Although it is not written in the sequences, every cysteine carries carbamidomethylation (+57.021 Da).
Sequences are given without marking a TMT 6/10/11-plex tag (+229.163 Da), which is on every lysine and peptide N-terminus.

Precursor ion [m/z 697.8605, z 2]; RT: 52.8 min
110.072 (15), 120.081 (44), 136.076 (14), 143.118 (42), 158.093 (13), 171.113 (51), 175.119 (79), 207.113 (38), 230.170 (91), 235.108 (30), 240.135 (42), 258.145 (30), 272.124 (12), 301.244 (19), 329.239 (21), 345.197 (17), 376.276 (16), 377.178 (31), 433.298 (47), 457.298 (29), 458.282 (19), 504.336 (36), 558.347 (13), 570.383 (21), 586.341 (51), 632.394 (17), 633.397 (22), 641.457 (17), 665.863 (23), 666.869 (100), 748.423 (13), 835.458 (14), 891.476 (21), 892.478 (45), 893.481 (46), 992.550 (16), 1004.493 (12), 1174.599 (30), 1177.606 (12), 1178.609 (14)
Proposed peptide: VQLVM(ox)SDSDR
Conf.: very strong, 99%
Close rivals: none
Mods: oxidation on M5 | Chemical formula: C54[13C]4H100N15[15N]O21S | Matched intensity: 27% | Order taken from the database: V4-D7, S8-D9
Matched peaks: 158.093 [y1-NH3]; 175.119 [y1]; 230.170 [tag ion]; 301.244 [a1]; 329.239 [b1]; 377.178 [y3]; 457.298 [b2]; 570.383 [b3]; 665.863 [parent-CH4SO²⁺]

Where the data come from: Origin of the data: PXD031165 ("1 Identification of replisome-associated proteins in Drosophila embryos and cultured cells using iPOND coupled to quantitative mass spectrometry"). Material from Drosophila melanogaster was analysed. Experimental condition: extract: iPOND streptavidin pull-down of EdU-labelled nascent chromatin; multiplexed conditions: EdU pulse and thymidine chase replicates. Protease for the digest: trypsin. Precursors were fragmented using HCD.